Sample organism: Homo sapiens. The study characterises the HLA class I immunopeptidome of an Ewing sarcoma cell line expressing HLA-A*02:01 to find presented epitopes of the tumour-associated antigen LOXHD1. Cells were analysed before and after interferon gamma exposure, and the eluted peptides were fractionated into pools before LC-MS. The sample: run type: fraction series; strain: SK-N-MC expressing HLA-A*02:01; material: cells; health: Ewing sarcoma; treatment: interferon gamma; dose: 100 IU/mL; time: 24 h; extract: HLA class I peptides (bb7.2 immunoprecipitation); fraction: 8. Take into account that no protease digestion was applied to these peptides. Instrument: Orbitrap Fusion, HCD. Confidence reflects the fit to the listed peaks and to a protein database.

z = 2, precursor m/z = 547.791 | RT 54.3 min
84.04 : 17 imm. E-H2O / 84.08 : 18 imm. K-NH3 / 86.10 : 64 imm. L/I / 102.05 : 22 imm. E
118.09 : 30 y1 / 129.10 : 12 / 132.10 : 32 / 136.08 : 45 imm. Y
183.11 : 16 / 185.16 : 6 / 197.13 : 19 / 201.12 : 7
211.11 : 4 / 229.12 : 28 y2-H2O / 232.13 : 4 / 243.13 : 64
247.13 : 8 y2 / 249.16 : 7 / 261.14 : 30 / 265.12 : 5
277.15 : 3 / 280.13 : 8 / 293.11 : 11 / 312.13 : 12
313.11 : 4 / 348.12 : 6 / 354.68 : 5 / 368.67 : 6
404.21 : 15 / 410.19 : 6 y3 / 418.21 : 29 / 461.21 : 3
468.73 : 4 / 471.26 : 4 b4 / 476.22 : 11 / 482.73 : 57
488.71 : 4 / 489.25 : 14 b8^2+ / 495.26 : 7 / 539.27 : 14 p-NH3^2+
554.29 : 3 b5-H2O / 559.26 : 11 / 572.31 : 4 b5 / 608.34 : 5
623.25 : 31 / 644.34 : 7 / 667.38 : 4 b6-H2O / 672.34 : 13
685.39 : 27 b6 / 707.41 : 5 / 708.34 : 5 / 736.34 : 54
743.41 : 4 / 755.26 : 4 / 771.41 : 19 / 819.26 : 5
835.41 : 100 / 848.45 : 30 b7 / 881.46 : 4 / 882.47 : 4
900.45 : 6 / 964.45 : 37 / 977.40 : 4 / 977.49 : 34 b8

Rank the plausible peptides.
#1 KINDTIYEV - 99%

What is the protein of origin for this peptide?
Helicase POLQ-like (HELQ, Q8TDG4), residues 529 to 537.

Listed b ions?
b4, b5, b6, b7 and b8.